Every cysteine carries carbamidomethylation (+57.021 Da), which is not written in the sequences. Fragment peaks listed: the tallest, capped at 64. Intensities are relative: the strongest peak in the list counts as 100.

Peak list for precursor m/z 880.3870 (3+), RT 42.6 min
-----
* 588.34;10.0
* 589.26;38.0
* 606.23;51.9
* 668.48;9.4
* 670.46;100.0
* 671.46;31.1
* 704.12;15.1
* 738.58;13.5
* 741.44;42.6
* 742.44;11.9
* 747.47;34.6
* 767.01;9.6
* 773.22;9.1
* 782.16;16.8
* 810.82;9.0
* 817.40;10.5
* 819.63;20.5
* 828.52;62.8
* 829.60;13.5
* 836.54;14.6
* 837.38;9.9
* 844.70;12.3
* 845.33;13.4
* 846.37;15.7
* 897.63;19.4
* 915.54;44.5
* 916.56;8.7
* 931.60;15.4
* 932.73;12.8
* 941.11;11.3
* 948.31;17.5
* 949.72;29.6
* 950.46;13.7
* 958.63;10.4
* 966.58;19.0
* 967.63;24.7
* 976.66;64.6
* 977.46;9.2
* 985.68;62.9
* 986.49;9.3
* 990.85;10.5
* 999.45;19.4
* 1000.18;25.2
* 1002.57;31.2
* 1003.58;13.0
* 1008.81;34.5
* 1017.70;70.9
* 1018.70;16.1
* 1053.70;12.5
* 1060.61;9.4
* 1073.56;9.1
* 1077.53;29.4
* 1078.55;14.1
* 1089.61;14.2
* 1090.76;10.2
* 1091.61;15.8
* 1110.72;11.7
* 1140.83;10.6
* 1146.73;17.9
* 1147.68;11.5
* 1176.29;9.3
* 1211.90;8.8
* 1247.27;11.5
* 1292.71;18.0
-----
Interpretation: QAMQM(+15.99)PNMESQNSGSSSSAPAAAAAAK 55% or QAM(+15.99)QMPNMESQNSGSSSSAPAAAAAAK 45%
Protein: P146 adhesin like-protein, p97 paralog (p146, Q5ZZM3) | Protein positions: 1288-1314 | Organism: Mesomycoplasma hyopneumoniae
Assigned peaks under the best match:
- y8, 670.46
- y22 2+, 1017.70
- b19-H2O 2+, 976.66
- b19 2+, 985.68
- y10, 828.52
- b5, 606.23
- y11, 915.54
- y9, 741.44
- b5-NH3, 589.26
- b13 2+, 747.47
- y12, 1002.57
- y8 isotope, 671.46
- b9, 1077.53
- b15 2+, 819.63
- y18 2+, 782.16
- y19 2+, 846.37
- y13, 1089.61
- b9 isotope, 1078.55
- y17 2+ or b13-H2O 2+, 738.58
- y10 isotope, 829.60
- y12 isotope, 1003.58
- y9 isotope, 742.44
- b26 2+ or y26-H2O 2+, 1247.27
- b18-H2O 2+, 941.11
- b7, 817.40
- y13 isotope, 1090.76
- b14-H2O 2+, 767.01
- b24 2+, 1176.29
- y11 isotope, 916.56

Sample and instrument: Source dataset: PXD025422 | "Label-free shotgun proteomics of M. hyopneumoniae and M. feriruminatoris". Species in the dataset: Mesomycoplasma hyopneumoniae 232 and Mycoplasma feriruminatoris. Proteins were subjected to digestion with trypsin. Peptides were fragmented with CID and the spectra were recorded on LTQ Orbitrap Velos. Fragment tolerance: 0.5 m/z.